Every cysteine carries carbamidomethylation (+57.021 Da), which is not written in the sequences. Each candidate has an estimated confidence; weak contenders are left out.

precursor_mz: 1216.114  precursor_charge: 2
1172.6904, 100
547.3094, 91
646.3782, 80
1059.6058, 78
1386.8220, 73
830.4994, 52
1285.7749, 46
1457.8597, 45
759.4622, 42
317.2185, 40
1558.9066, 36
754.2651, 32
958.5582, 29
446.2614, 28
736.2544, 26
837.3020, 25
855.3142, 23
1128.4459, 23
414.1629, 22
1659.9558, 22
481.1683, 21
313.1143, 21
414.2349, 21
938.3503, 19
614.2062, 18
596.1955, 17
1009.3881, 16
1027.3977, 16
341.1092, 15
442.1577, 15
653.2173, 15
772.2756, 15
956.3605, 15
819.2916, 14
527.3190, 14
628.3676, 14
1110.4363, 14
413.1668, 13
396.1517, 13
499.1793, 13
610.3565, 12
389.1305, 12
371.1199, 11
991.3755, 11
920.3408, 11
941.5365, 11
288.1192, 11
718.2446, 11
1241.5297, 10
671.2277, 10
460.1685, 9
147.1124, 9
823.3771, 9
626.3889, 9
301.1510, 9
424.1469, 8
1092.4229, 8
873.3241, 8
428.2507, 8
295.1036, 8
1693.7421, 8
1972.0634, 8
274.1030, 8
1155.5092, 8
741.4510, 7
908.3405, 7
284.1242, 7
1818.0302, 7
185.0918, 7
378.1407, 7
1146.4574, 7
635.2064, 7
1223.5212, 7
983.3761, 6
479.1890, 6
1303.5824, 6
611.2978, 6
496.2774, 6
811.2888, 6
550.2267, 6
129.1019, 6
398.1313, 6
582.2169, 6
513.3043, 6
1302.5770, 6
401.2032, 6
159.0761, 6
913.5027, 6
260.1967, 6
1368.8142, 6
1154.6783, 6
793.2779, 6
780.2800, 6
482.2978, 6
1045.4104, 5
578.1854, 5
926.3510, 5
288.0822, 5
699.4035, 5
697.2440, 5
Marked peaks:
y1 147.1124
y2 260.1967
y3 317.2185
y4 446.2614
y5 547.3094
y6 646.3782
y7 759.4622
y8 830.4994
y9 958.5582
y10 1059.6058
y11 1172.6904
y12 1285.7749
y13 1386.8220
y14 1457.8597
y15 1558.9066
y16 1659.9558
y18 1818.0302
y20 1972.0634
b2 159.0761
b3 274.1030
b4 389.1305
b5 460.1685
b7 614.2062
b8 671.2277
b9 772.2756
b10 873.3241
b12 1045.4104
b13 1146.4574
y1-18 129.1019
y4-18 428.2507
y6-18 628.3676
y7-18 741.4510
y9-17 941.5365
y11-18 1154.6783
y13-18 1368.8142
b4-18 371.1199
b5-18 442.1577
b6-18 499.1793
b7-18 596.1955
b8-18 653.2173
b9-18 754.2651
b10-18 855.3142
b11-18 956.3605
b12-18 1027.3977
b13-18 1128.4459
b14-18 1241.5297
int. GDD 288.0822
int. TEG 288.1192
int. TQA 301.1510
int. GD(-18.01)GT 313.1143
int. DAGD(-18.01) 341.1092
int. TEGL 401.2032
int. LTQA 414.2349
Top candidate: TGDDAGD(-18.01)GTTTATILTQAIVTEGLK (prob. 40%); or TGDD(-18.01)AGDGTTTATILTQAIVTEGLK (prob. 30%); or something unlisted (prob. 30%)
The fragments leave the site open.

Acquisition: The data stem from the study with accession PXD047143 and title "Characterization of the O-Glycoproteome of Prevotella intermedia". Derived from Prevotella intermedia ATCC 25611 = DSM 20706. Experimental condition: strain: ATCC 25611. Protein cleavage by trypsin. Instrument: Orbitrap Fusion Lumos.